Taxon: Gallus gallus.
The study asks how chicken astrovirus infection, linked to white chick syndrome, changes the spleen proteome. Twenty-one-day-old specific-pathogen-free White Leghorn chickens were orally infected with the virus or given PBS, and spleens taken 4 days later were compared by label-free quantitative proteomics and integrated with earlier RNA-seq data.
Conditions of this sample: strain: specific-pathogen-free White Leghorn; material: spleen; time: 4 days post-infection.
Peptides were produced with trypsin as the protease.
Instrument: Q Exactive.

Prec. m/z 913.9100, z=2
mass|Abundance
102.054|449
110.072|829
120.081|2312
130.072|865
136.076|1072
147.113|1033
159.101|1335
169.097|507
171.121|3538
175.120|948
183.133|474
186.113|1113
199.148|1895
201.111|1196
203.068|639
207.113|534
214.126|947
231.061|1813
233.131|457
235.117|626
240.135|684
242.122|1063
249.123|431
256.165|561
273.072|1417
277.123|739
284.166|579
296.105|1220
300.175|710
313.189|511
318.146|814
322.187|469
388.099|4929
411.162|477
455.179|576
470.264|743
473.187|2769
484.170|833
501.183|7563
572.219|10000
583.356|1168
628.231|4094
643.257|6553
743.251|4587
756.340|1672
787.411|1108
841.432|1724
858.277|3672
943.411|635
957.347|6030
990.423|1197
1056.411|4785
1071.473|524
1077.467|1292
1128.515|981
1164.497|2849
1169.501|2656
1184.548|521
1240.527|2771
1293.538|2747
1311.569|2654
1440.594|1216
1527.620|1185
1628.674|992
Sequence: VVTSFESSC[Methylthio]PQFFFR
Reliability: probable, 90%
Runners-up: none in contention
Mods: methylthio (MMTS) blocking on C9
Formula: C84H119N19O23S2
Explained intensity: 16%
Backbone bonds with an ion: 10 of 14
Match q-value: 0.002
Source protein: Endonuclease domain containing 1 (K123, A0A8V0XPK6)
Location: 35-49
Organism: Gallus gallus
Termini: one end was not made by the enzyme
Residues whose order the peaks leave open: P10-F13
Peak annotations: y1 = 175.120 | y2 = 322.187 | y6 = 841.432 | y7 = 990.423 | y8 = 1077.467 | y9 = 1164.497 | y10 = 1293.538 | y11 = 1440.594 | y12 = 1527.620 | y13 = 1628.674 | b2 = 199.148 | Imm-E = 102.054 | Imm-F = 120.081